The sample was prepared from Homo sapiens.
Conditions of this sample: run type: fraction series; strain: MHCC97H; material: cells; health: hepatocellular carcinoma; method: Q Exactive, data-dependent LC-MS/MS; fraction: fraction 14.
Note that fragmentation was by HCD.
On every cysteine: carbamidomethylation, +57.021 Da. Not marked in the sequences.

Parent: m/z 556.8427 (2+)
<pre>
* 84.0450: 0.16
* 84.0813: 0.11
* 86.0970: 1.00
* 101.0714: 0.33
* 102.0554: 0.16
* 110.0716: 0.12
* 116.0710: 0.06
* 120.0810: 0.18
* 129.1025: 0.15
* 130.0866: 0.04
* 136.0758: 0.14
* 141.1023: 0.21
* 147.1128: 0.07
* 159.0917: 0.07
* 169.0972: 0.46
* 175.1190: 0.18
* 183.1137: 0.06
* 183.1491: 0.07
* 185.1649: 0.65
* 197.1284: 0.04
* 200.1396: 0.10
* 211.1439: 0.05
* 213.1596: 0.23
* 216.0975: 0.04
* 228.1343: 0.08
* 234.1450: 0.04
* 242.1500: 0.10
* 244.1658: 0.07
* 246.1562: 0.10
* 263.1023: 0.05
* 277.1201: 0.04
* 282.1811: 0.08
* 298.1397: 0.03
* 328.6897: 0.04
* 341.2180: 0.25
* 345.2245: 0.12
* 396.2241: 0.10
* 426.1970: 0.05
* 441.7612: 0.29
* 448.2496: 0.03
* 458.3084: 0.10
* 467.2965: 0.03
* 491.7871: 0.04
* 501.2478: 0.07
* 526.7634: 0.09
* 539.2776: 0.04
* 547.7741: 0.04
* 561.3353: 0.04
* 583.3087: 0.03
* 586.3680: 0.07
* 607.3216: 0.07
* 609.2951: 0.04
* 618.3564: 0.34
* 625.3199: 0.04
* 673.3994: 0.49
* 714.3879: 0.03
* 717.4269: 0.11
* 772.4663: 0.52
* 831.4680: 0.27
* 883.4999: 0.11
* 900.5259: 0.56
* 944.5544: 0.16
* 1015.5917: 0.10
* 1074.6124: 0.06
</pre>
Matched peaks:
175.12 → y1
246.16 → y2
345.22 → y3
458.31 → y4
586.37 → y5
673.40 → y6
772.47 → y7
900.53 → y8
213.16 → b2
341.22 → b3
328.69 → y6-17^2+
883.50 → y8-17
441.76 → y8-18^2+
185.16 → a2
200.14 → int(QV-28)
216.10 → int(SQ)
228.13 → int(QV)
242.15 → int(IQ)
84.05 → imm(Q-17)
86.10 → imm(L/I)
101.07 → imm(Q)
Hits:
1. VIQVSQIVAR [99%]
Elemental formula: C49H89N15O14 | Mass error: -0.4 ppm | Bonds covered: 8 of 9 | From protein: L-xylulose reductase (DCXR, Q7Z4W1) | Position in protein: 111-120 | Organism: Homo sapiens | Neutral mass: 1111.671 Da